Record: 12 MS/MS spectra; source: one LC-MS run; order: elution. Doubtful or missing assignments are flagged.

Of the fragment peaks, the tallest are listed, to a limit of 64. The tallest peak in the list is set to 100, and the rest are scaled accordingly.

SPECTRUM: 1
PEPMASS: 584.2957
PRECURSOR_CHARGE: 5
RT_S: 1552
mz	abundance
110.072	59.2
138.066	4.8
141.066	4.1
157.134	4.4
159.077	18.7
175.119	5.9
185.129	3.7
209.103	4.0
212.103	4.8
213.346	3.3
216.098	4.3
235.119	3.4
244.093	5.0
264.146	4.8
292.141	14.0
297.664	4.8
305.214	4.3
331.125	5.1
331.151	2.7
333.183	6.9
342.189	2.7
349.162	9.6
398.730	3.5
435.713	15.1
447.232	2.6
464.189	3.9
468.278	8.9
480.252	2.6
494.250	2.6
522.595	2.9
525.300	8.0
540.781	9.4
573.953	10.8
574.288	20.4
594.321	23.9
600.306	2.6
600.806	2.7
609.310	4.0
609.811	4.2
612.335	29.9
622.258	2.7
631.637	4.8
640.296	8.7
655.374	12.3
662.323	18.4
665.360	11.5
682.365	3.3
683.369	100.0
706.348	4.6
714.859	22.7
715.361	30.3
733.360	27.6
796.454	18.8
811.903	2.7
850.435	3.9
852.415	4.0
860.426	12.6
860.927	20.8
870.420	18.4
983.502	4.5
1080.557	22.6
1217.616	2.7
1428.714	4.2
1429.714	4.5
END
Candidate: (tmtpro)-YGSALASAGDPGHPNHPLHASQNSAR picked at isotope +1
Confidence: 99%
Close rivals: nothing close
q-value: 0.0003
Interpreted peaks: b4 (683.369), imm H (110.072), y13(2+) isotope (715.361), b3 (612.335), y7 (733.360), b3-H2O (594.321), y13(2+) (714.859), y10 (1080.557), y16(2+) isotope (860.927), y16(3+) isotope (574.288), b5 (796.454), internal SA (159.077), y8 (870.420), y6 (662.323), y8(2+) (435.713), internal PGH (292.141), y16(2+) (860.426), a4 (655.374), b4-H2O (665.360), y16(3+) (573.953), internal HPN (349.162), y10(2+) (540.781), b1 (468.278), internal PGHPNH (640.296), b2 (525.300), y1 (175.119), internal SAGD (331.125), internal AGD (244.093), internal PN (212.103), y13-NH3(2+) (706.348), y13 isotope (1429.714), y9 (983.502), internal AL-CO (157.134), tag ion (305.214), internal SQ (216.098), y11(2+) isotope (609.811), y13 (1428.714), internal SA-H2O (141.066), y8-H2O (852.415), y11(2+) (609.310), internal HA (209.103), internal AL (185.129), internal HP (235.119), y14(3+) (522.595), y11-H2O(2+) isotope (600.806), y15(2+) (811.903), y11 (1217.616), y11-H2O(2+) (600.306), y4 (447.232)

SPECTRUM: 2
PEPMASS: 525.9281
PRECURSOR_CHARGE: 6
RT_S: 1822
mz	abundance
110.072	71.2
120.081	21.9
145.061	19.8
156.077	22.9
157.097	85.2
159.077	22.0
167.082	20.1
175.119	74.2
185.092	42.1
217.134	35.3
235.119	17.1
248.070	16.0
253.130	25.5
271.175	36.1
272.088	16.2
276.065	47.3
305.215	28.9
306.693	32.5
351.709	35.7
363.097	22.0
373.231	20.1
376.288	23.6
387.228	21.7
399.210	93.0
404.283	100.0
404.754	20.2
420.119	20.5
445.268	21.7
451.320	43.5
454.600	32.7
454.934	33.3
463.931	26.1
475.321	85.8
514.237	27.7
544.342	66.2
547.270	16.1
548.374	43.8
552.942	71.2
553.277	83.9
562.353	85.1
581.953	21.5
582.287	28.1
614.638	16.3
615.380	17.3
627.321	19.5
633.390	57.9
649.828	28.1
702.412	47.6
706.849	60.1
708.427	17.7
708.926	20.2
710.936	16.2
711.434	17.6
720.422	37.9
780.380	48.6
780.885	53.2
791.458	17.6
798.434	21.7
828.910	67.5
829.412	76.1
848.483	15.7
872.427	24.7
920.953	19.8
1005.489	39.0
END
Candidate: (tmtpro)-VASASAGSC(cam)DVPSPFNHRPGSHLDSHR picked at isotope +1
Confidence: 99%
Close rivals: nothing close
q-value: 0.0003
Interpreted peaks: b1 (404.283), y3 (399.210), b2 (475.321), internal PS-CO (157.097), b3 (562.353), y14(3+) isotope (553.277), y14(2+) isotope (829.412), y1 (175.119), y14(3+) (552.942), imm H (110.072), y14(2+) (828.910), b3-H2O (544.342), y12(2+) (706.849), b4 (633.390), y13(2+) isotope (780.885), y13(2+) (780.380), b5-H2O (702.412), internal C(cam)D (276.065), internal PS (185.092), y9 (1005.489), b5 (720.422), tag ion (305.215), y15(3+) isotope (582.287), y11(2+) (649.828), y4 (514.237), y15(2+) (872.427), a1 (376.288), internal AS (159.077), internal SC(cam)D (363.097), imm F (120.081), y15(3+) (581.953), internal GSC(cam)D (420.119), internal PS-H2O (167.082), internal GS (145.061), y16(2+) (920.953), y5 (627.321), b6 (791.458), b4-H2O (615.380), internal SC(cam) (248.070), b7 (848.483)

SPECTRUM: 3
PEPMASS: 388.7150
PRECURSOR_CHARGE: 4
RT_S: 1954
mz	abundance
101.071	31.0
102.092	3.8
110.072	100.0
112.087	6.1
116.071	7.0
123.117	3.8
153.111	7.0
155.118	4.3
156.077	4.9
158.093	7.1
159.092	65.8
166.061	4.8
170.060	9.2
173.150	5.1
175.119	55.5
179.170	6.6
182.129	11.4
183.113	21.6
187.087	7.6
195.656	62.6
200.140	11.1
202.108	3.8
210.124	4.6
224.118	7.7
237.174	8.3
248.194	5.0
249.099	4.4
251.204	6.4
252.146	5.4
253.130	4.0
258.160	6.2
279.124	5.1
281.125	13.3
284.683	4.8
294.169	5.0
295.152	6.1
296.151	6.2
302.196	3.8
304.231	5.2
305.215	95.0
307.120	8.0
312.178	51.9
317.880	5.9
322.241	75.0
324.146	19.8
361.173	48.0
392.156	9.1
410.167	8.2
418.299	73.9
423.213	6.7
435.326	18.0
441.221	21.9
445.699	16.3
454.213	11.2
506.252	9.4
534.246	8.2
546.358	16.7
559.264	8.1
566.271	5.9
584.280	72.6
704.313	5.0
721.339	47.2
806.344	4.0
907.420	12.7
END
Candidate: (tmtpro)-IQVWHE(me)EHR
Confidence: 90%
Close rivals: nothing close
Precursor error: +2.0 ppm
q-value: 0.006
Interpreted peaks: imm H (110.072), tag ion (305.215), b1 (418.299), y4 (584.280), imm W (159.092), y1 (175.119), y2 (312.178), y5(2+) (361.173), y5 (721.339), imm Q (101.071), y3 (441.221), internal WH (324.146), b2 (546.358), y6-NH3(2+) (445.699), internal HE(me) (281.125), y6 (907.420), y6(2+) (454.213), internal HE(me)E-H2O (392.156), internal HE(me)E (410.167), y8-NH3(2+) (559.264), y1-NH3 (158.093), y3-H2O (423.213), internal WH-CO (296.151), y2-NH3 (295.152), imm R-NH3 (112.087), y4-H2O (566.271), y2-H2O (294.169), y5-NH3 (704.313), internal HE(me)-CO (253.130)

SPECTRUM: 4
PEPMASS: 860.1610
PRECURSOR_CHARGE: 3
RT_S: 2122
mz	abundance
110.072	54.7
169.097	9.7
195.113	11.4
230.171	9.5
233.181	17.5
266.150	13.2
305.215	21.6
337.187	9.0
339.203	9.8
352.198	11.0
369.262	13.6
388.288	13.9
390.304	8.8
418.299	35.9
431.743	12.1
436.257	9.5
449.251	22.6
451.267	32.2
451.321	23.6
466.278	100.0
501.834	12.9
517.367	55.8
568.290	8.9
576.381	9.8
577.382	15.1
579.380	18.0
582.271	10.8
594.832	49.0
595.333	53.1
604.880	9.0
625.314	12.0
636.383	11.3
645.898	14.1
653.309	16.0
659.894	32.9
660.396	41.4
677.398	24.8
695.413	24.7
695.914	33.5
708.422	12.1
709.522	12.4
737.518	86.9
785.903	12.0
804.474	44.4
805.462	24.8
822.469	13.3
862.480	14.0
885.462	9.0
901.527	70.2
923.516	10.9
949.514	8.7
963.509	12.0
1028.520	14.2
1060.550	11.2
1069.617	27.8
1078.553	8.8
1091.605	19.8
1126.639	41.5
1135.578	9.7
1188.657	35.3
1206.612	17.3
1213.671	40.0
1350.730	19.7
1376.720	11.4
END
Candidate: (tmtpro)-K(tmtpro)PPAMGQAPPATNEQK(tmtpro) picked at isotope +1
Confidence: 99%
Close rivals: nothing close
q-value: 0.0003
Interpreted peaks: b1 (737.518), y8(2+) isotope (595.333), y8(2+) (594.832), b7(2+) isotope (660.396), y8 (1188.657), b8(2+) isotope (695.914), b7(2+) (659.894), b8(2+) (695.413), y1 (451.321), tag ion (305.215), y7 (1091.605), y2 (579.380), b1(2+) (369.262), y4 (822.469), internal PPA (266.150), b4(2+) (501.834), a1 (709.522), y3 (708.422), y5 (923.516), internal PPAMGQ (582.271), internal APPA (337.187)

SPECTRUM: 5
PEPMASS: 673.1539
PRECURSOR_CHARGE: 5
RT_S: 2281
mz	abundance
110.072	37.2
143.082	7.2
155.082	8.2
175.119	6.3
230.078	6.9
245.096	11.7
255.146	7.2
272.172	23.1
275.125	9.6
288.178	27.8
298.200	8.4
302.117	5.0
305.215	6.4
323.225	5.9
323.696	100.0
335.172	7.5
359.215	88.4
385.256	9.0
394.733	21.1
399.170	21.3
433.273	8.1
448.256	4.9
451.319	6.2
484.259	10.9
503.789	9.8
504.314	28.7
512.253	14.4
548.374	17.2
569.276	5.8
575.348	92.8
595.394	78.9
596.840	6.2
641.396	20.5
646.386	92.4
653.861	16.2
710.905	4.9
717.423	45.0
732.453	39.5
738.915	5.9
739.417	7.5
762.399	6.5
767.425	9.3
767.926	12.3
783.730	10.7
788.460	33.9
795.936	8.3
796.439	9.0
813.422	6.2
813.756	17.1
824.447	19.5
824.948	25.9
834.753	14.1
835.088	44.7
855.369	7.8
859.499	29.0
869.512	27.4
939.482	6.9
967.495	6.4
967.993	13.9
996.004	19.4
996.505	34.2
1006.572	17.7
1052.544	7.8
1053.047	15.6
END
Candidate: (tmtpro)-GAAAAAAAPGPM(ox)LGGGGDGGGGLNSVHHHPLLPR picked at isotope +1
Confidence: 95%
Close rivals: nothing close
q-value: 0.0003
Interpreted peaks: b4 (575.348), b5 (646.386), y5 (595.394), b6 (717.423), y26(3+) isotope (835.088), y6 (732.453), imm H (110.072), y21(2+) isotope (996.505), b7 (788.460), b8 (859.499), b3 (504.314), y7 (869.512), y16(2+) isotope (824.948), y2 (272.172), internal PGPM(ox) (399.170), y16(2+) (824.447), y21(2+) (996.004), y8 (1006.572), y11(2+) (653.861), y22(2+) isotope (1053.047), internal PGPM(ox)L (512.253), y26(3+) (834.753), y20(2+) isotope (967.993), y14(2+) isotope (767.926), internal PM(ox) (245.096), y8(2+) (503.789), internal HH (275.125), y14(2+) (767.425), y3 (385.256), y15(2+) isotope (796.439), y5(2+) (298.200), y15(2+) (795.936), internal PG (155.082), b2 (433.273), y22(2+) (1052.544), y13(2+) isotope (739.417), y2-NH3 (255.146), internal AA (143.082), internal GGD (230.078), tag ion (305.215), y20(2+) (967.495), y1 (175.119), y10(2+) (596.840), y13(2+) (738.915), internal PGPM(ox)LG (569.276), internal GPM(ox) (302.117)

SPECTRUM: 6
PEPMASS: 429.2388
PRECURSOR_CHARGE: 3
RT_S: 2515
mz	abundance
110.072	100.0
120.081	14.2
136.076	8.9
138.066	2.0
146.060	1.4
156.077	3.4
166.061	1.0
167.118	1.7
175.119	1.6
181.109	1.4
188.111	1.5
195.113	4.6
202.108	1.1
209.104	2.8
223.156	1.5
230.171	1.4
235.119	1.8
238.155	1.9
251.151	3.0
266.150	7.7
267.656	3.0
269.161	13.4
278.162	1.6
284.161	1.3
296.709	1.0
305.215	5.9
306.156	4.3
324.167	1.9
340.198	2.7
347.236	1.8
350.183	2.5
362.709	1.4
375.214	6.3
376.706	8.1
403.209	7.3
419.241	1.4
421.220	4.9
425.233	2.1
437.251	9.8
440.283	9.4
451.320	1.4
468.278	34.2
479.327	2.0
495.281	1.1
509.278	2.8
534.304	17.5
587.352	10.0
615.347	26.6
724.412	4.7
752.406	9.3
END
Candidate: (tmtpro)-YFHPPAHL
Confidence: 99%
Close rivals: nothing close
Precursor error: +0.5 ppm
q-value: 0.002
Cleavage: one end was not made by the enzyme
Interpreted peaks: imm H (110.072), b1 (468.278), b2 (615.347), y5 (534.304), imm F (120.081), y2 (269.161), a2 (587.352), y4 (437.251), a1 (440.283), b3 (752.406), imm Y (136.076), b3(2+) (376.706), internal PPA (266.150), internal HPPA (403.209), tag ion (305.215), a3 (724.412), internal PP (195.113), internal PAH (306.156), y5(2+) (267.656), y2-H2O (251.151), internal AH (209.104), b6(2+) (509.278), y3 (340.198), b4(2+) (425.233), internal HP (235.119), internal PP-CO (167.118), internal AH-CO (181.109), y4-H2O (419.241)

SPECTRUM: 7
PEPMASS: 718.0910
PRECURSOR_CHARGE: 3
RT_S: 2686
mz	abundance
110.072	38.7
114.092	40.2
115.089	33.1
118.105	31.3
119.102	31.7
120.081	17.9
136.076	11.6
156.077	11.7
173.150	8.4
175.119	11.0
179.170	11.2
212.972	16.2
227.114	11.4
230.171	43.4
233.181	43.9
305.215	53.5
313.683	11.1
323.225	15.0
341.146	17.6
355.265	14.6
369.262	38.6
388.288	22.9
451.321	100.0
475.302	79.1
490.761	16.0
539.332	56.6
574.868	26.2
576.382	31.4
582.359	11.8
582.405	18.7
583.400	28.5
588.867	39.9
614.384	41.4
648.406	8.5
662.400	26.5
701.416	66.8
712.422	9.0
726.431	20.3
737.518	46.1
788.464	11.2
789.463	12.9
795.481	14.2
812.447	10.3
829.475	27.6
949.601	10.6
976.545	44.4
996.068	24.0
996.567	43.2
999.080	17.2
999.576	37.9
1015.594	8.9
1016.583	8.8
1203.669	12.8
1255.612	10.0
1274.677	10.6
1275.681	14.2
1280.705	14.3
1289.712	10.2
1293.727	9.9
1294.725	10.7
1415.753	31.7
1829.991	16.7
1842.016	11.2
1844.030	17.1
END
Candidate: (tmtpro)-K(tmtpro)PDQVFQSYK(tmtpro)
Confidence: 99%
Close rivals: nothing close
Precursor error: +0.1 ppm
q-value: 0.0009
Interpreted peaks: y1 (451.321), b3(2+) (475.302), y3 (701.416), b4(2+) (539.332), tag ion (305.215), b1 (737.518), y5 (976.545), y2 (614.384), b5(2+) (588.867), b1(2+) (369.262), y9 (1415.753), y4 (829.475), b6(2+) (662.400), b7(2+) (726.431), imm F (120.081), internal PDQ (341.146), y7 (1203.669), imm Y (136.076), b3 (949.601), y4-NH3 (812.447), precursor-NH3(3+) (712.422)

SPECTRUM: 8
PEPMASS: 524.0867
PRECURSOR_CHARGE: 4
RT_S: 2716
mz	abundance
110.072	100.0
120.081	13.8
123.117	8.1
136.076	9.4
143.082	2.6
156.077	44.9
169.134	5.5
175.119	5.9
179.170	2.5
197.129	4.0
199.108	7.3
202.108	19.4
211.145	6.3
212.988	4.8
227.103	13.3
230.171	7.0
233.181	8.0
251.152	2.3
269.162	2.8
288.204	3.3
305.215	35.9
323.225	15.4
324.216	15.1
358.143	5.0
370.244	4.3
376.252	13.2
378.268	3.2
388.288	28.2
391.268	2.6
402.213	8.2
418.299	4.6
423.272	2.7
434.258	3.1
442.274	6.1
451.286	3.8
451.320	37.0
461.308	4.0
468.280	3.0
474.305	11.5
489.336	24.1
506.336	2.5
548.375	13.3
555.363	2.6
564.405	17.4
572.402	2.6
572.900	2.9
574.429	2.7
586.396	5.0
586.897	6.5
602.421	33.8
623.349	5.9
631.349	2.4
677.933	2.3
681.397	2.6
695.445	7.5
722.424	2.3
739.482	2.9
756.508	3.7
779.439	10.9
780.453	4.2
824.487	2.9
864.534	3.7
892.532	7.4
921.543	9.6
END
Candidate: (tmtpro)-ALLHK(tmtpro)PEMIK(tmtpro) picked at isotope +1
Confidence: 99%
Close rivals: nothing close
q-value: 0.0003
Interpreted peaks: imm H (110.072), y1 (451.320), tag ion (305.215), b3 (602.421), b2 (489.336), y2 (564.405), b1 (376.252), y5 (921.543), y3 (695.445), b5(2+) isotope (586.897), b5(2+) (586.396), internal PEM (358.143), b4(2+) (370.244), b4 (739.482), y4 (824.487), a3 (574.429), b5(3+) (391.268)

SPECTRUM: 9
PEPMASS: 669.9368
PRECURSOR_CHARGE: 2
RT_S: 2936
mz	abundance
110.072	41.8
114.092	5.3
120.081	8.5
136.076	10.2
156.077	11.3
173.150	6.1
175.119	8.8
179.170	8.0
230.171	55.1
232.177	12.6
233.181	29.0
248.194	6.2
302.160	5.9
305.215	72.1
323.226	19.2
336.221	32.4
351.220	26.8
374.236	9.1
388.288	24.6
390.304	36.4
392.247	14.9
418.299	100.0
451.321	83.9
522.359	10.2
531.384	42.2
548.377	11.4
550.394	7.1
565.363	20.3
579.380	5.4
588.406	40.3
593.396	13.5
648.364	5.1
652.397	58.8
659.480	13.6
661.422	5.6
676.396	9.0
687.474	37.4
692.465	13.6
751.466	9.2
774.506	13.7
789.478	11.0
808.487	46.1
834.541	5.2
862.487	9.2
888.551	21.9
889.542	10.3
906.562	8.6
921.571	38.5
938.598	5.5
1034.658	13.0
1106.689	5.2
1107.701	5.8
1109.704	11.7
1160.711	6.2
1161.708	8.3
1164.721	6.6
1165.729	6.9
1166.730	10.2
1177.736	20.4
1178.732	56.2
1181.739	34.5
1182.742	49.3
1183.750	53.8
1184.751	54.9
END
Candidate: (tmtpro)-LLGVSNK(tmtpro)
Confidence: 99%
Close rivals: nothing close
Precursor error: +4.7 ppm
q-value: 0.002
Cleavage: one end was not made by the enzyme
Interpreted peaks: b1 (418.299), y1 (451.321), tag ion (305.215), y3 (652.397), y5 (808.487), b2 (531.384), b3 (588.406), y6 (921.571), b4 (687.474), a1 (390.304), b6 (888.551), y2 (565.363), b5 (774.506), a4 (659.480), y4 (751.466), precursor-NH3(2+) (661.422)

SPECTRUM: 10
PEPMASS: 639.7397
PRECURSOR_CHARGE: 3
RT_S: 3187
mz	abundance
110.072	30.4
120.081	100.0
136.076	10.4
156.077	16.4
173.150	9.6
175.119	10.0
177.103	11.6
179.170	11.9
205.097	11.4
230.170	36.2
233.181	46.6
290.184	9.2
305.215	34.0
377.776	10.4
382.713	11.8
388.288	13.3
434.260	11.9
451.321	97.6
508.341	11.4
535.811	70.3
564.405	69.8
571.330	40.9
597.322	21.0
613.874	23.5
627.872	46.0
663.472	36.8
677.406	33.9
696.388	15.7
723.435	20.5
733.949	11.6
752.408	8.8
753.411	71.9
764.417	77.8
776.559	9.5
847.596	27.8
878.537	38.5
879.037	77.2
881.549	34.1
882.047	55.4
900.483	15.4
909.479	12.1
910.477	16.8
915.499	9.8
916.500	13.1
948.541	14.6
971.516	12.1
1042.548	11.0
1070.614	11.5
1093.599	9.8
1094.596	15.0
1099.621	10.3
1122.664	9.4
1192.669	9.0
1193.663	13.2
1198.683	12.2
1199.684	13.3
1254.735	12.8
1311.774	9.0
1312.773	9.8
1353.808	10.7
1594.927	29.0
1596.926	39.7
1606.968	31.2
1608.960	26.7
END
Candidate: (tmtpro)-K(tmtpro)W(diox)DALVIK(tmtpro)
Confidence: 90%
Close rivals: nothing close
Precursor error: +2.9 ppm
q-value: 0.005
Interpreted peaks: y1 (451.321), b3(2+) (535.811), y2 (564.405), b5(2+) (627.872), b4(2+) (571.330), y3 (663.472), tag ion (305.215), b6(2+) (677.406), y5 (847.596), b5 (1254.735), b7(2+) (733.949), b3 (1070.614), b6 (1353.808), y4 (776.559)

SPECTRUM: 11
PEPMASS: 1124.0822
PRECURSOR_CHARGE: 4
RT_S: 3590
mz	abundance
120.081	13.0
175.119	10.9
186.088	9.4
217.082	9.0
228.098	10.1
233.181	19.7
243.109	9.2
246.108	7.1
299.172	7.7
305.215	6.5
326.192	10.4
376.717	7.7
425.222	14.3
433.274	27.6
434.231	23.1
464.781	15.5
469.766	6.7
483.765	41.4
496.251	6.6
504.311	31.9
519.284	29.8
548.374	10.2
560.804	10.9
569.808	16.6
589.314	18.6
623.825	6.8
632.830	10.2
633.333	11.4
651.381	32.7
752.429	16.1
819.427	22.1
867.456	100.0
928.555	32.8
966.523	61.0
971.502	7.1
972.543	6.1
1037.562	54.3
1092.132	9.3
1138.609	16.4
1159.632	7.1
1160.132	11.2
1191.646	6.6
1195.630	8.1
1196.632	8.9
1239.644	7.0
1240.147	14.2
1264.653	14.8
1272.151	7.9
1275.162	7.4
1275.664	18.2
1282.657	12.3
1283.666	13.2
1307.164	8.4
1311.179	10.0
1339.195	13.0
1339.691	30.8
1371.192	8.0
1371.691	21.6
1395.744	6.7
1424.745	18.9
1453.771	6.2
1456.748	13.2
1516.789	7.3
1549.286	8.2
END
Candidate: (tmtpro)-QAFTDVATGSLGQGLGAAC(cam)GM(ox)AYTGK(tmtpro)YFDK(tmtpro)ASYR picked at isotope +2
Confidence: 98%
Close rivals: nothing close
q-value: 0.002
Interpreted peaks: b5 (867.456), b6 (966.523), b7 (1037.562), y5 (928.555), b3 (651.381), b2 (504.311), y19-CH4SO(2+) isotope (1339.691), b1 (433.274), y19(2+) isotope (1371.691), y17-CH4SO(2+) isotope (1275.664), b8 (1138.609), b4 (752.429), y5(2+) (464.781), b10-H2O (1264.653), b10 isotope (1283.666), y19-CH4SO(2+) (1339.195), imm F (120.081), b10 (1282.657), y1 (175.119), internal TGS-H2O (228.098), internal GQ (186.088), internal GQG (243.109), internal TD (217.082), b9 isotope (1196.632), y17(2+) (1307.164), b9 (1195.630), y19(2+) (1371.192), internal LGQ (299.172), y17-CH4SO(2+) (1275.162), internal TGS (246.108), b11 (1395.744), y4 (496.251), tag ion (305.215), y11(2+) (972.543)

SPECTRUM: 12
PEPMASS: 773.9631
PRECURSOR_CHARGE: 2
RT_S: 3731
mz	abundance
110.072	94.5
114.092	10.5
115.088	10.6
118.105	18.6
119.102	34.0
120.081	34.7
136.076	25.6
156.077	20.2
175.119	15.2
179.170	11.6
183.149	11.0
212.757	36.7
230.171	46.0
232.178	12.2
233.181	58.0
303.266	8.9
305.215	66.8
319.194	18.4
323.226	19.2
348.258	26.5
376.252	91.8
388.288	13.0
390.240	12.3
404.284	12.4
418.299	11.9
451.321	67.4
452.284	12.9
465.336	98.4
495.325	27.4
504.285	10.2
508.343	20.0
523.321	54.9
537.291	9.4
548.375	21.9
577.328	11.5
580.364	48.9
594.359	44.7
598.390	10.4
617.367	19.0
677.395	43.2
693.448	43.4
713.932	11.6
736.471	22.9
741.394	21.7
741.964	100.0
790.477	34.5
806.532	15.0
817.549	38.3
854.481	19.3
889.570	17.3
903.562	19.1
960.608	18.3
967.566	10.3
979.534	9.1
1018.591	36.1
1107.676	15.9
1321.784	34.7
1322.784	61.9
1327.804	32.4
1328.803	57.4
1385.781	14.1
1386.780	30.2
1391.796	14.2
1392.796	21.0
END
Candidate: no confident match

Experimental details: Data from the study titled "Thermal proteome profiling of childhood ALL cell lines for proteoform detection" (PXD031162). Derived from Homo sapiens. Thermal proteome profiling of 20 childhood B cell precursor acute lymphoblastic leukemia cell lines was used to detect functional proteoform groups from peptide melting curves and to link proteoform thermal stability to drug sensitivity. Each TMTpro 16-plex set combines eight heating temperatures (41–63 °C) of two cell lines and was deeply fractionated by HiRIEF before LC-MS/MS. Experimental condition: material: cells; health: childhood B cell precursor acute lymphoblastic leukemia; extract: soluble protein after heat treatment; fraction: 55. The peptides result from digestion with trypsin. Which instrument and fragmentation? Q Exactive HF and HCD.